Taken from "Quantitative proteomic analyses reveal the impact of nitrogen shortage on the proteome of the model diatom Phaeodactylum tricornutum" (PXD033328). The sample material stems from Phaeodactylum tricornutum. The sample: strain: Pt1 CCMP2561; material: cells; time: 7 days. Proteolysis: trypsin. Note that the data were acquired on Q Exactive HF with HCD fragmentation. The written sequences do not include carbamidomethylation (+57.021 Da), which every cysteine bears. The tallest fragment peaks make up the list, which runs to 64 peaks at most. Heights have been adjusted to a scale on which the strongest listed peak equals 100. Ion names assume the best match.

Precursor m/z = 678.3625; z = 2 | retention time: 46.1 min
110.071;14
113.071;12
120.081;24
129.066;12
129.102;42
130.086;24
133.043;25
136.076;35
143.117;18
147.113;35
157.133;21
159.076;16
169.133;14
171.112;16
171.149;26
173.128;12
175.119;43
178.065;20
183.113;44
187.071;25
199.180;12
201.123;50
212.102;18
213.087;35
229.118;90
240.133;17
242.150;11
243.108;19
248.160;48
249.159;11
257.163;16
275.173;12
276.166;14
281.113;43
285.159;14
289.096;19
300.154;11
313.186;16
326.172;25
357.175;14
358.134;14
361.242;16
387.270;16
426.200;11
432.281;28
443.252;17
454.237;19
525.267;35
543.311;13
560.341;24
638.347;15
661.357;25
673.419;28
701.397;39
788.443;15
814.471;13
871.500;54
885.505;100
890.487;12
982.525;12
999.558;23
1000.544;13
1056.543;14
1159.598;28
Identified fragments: 129.102 -> y1-H2O, 130.086 -> y1-NH3, 147.113 -> y1, 201.123 -> a2, 229.118 -> b2, 243.108 -> int. AGN, 248.160 -> y2, 300.154 -> b3, 313.186 -> int. IQA, 326.172 -> int. PDI, 357.175 -> b4, 358.134 -> int. DAGN, 361.242 -> y3, 432.281 -> y4, 443.252 -> y8++, 525.267 -> int. PDIQA, 543.311 -> y5-NH3, 560.341 -> y5, 638.347 -> int. PDIQAL, 673.419 -> y6, 788.443 -> y7, 885.505 -> y8, 982.525 -> y9-NH3, 999.558 -> y9
Top hit: LDAGNPDIQALTK (confidence 99%)
Modifications: none
Molecular formula: C58H98N16O21
Matched intensity: 46%
Cleavages seen: 11 of 12
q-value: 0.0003
From protein: Uncharacterized protein (PTTT1_LOCUS17549, A0A8J9X3T6)
Residues: 155-167
Measured neutral mass: 1354.710 Da
Order taken from the database: L1-D2